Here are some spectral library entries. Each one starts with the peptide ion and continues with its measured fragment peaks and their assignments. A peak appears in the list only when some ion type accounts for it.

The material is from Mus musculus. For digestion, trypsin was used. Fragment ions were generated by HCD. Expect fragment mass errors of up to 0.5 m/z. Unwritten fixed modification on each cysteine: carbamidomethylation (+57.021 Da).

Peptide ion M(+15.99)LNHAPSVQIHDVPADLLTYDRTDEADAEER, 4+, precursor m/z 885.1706
'110.08' '326' imm. H
'175.05' '310' y1
'304.21' '340' y2
'504.19' '307' y4
'512.19' '264' b4
'583.29' '343' b5
'622.81' '262' b11++
'680.22' '999' b6
'729.88' '795' b13++
'811.27' '935' y21+++
'819.24' '269' y7
'848.34' '268' b8-H2O
'866.46' '239' b8
'871.71' '347' b16++
'899.00' '466' y15++
'924.72' '343' y24+++
'985.99' '202' y26+++
Assignment confidence: very high